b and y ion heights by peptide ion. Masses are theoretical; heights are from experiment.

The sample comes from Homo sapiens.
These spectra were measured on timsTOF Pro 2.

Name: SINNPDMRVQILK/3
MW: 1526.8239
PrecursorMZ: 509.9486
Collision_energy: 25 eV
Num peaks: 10
429.2092 121 b4
444.2784 104 y7++
501.3395 95 y4
501.7919 132 y8++
526.2620 186 b5
550.3182 181 y9++
607.3397 160 y10++
664.3612 999 y11++
887.5495 29 y7
1099.6293 17 y9

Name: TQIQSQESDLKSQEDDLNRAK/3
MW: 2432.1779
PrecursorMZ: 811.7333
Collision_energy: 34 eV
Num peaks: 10
471.2562 496 b4
601.3780 614 y5
652.3337 825 y11++
766.3892 999 y13++
815.3894 285 b7
831.4319 366 y7
938.4557 677 y16++
981.9718 701 y17++
1102.5431 379 y19++
1108.5249 416 b19++

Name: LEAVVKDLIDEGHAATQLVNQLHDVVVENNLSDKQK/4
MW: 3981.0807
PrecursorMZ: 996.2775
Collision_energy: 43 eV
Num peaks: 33
314.1711 534 b3
403.2664 478 y3
413.2395 534 b4
473.7513 769 y8++
512.3079 416 b5
518.2933 726 y4
605.3253 403 y5
640.4028 304 b6
710.3776 999 b13++
744.3887 447 y13++
745.8961 565 b14++
755.4298 465 b7
781.4147 639 b15++
812.9181 664 y14++
831.9385 714 b16++
832.4523 677 y7
869.4601 546 y15++
946.4952 298 y8
952.5098 472 b18++
990.5109 478 y17++
1002.0440 571 b19++
1040.0450 689 y18++
1075.5378 540 y9
1096.6249 310 b10
1174.6062 205 y10
1179.6368 285 b22++
1211.1403 565 y21++
1225.6675 484 b11
1246.6588 428 y22++
1282.1774 304 y23++
1372.7430 484 y12
1404.7482 410 b26++
1624.8290 410 y14

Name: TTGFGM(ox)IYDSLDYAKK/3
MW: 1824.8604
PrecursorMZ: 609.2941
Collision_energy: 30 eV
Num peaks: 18
346.2449 214 y3
470.2427 678 y8++
509.3082 999 y4
608.3164 566 y10++
611.2494 484 b6
624.3351 489 y5
681.8341 632 y11++
710.3448 392 y12++
724.3334 464 b7
737.4192 260 y6
783.8791 662 y13++
812.3898 433 y14++
824.4512 759 y7
862.9136 540 y15++
887.3968 504 b8
939.4782 392 y8
1002.4237 494 b9
1102.5415 820 y9

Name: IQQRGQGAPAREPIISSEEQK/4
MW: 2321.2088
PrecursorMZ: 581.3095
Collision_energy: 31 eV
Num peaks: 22
242.1499 467 b2
404.2140 236 y3
420.2278 719 b8++
504.2727 511 b10++
526.3096 500 b4
582.3232 999 b11++
583.3311 675 b5
620.2886 516 y5
646.8445 461 b12++
695.3709 500 b13++
707.3206 653 y6
742.3912 538 y13++
751.9130 599 b14++
768.4111 209 b7
806.4205 423 y15++
808.4550 538 b15++
820.4047 318 y7
839.4482 697 b8
870.4498 708 y16++
933.4888 483 y8
1030.5415 379 y9
1163.6392 329 b11

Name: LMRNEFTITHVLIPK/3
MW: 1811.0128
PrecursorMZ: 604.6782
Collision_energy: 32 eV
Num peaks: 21
122.5864 36 y2++
244.1656 446 y2
357.2496 458 y3
470.3337 203 y4
503.2629 398 b8++
553.7868 438 b9++
569.4021 279 y5
584.8581 330 y10++
622.3162 279 b10++
644.3185 307 b5
671.8505 478 b11++
706.4610 290 y6
728.3925 999 b12++
784.9345 724 b13++
791.3868 263 b6
807.5087 354 y7
892.4346 167 b7
920.5928 247 y8
1005.5186 36 b8
1106.5663 434 b9
1243.6252 183 b10

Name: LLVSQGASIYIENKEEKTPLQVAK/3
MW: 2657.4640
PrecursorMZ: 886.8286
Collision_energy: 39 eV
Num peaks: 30
227.1754 417 b2
317.2183 394 y3
326.2438 235 b3
413.2758 35 b4
442.7818 191 y8++
445.2769 212 y4
541.3344 188 b5
598.3559 382 b6
655.4138 300 y6
669.3930 229 b7
756.4250 156 b8
756.4614 200 y7
757.4147 244 y13++
869.5091 159 b9
884.5564 62 y8
887.9647 314 b16++
895.4883 309 y15++
952.0122 267 b17++
952.0304 335 y16++
995.5464 53 y17++
1013.5990 59 y9
1031.0649 476 y18++
1032.5724 212 b10
1059.5757 367 y19++
1123.6050 188 y20++
1145.6565 150 b11
1167.1210 676 y21++
1216.6552 999 y22++
1256.6865 65 b23++
1274.6991 138 b12

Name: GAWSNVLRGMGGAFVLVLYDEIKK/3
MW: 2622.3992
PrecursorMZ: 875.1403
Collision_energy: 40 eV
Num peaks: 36
315.1452 310 b3
388.2918 209 y3
454.7580 531 y7++
504.2922 626 y8++
517.3344 293 y4
560.8342 784 y9++
565.2822 638 b11++
593.7929 480 b12++
610.3685 999 y10++
629.3115 350 b13++
632.3614 598 y5
702.8457 796 b14++
719.4212 519 y12++
752.3799 469 b15++
776.4427 553 y14++
795.4247 587 y6
808.9219 705 b16++
858.4561 615 b17++
908.5088 655 y7
941.4952 390 b9
948.5242 440 y17++
1007.5771 677 y8
1054.6005 203 y19++
1072.5356 203 b10
1111.6219 604 y20++
1120.6613 779 y9
1129.5571 378 b11
1155.1379 593 y21++
1219.7296 536 y10
1248.1776 372 y22++
1257.6157 288 b13
1366.7981 169 y11
1404.6841 293 b14
1437.8352 593 y12
1503.7526 271 b15
1616.8365 277 b16

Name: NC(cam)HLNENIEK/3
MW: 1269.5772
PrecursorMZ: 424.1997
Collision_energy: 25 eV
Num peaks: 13
276.1554 278 y2
389.2395 721 y3
412.1398 453 b3
498.7591 659 y8++
503.2824 479 y4
525.2238 551 b4
578.7744 999 y9++
632.3250 582 y5
639.2668 685 b5
746.3679 438 y6
768.3093 386 b6
859.4520 417 y7
882.3523 129 b7

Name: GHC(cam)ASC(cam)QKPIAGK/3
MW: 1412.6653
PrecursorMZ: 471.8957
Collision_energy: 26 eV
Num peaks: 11
243.1577 310 y5++
355.1183 709 b3
465.1895 999 b8++
485.3082 716 y5
513.1874 682 b5
513.7158 452 b9++
570.2579 817 b10++
610.2997 378 y11++
613.4032 405 y6
673.2181 682 b6
801.2767 513 b7

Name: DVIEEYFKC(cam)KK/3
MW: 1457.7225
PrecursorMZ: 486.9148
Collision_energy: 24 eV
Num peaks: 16
215.1026 94 b2
275.2078 89 y2
328.1867 169 b3
435.2384 124 y3
437.2362 94 y6++
457.2293 16 b4
501.7575 179 y7++
563.3334 156 y4
566.2788 349 y8++
622.8208 999 y9++
672.3550 79 y10++
710.4018 201 y5
873.4651 93 y6
1002.5077 113 y7
1024.4985 49 b8
1131.5503 96 y8

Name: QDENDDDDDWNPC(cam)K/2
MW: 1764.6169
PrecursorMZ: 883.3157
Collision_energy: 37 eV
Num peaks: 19
373.1354 722 b3
404.1962 999 y3
487.1783 554 b4
518.2391 679 y4
602.2053 521 b5
704.3185 662 y5
717.2322 586 b6
819.3454 489 y6
934.3723 500 y7
947.2861 521 b8
1049.3993 233 y8
1062.3130 337 b9
1164.4263 423 y9
1248.3923 304 b10
1279.4531 418 y10
1362.4353 136 b11
1393.4961 494 y11
1522.5387 147 y12
1637.5657 206 y13

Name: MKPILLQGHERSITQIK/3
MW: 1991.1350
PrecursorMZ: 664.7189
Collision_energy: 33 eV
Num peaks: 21
260.1427 117 b2
388.2554 137 y3
441.2675 67 b8++
489.3031 202 y4
574.3182 95 b10++
584.8253 123 y10++
648.8546 222 y11++
652.3688 117 b11++
689.4192 139 y6
695.8848 130 b12++
705.3966 164 y12++
761.9387 226 y13++
802.9507 152 b14++
818.4807 145 y14++
866.9800 408 b15++
867.0071 999 y15++
923.5220 197 b16++
931.0546 120 y16++
974.5629 50 y8
1296.7019 104 y11
1409.7859 85 y12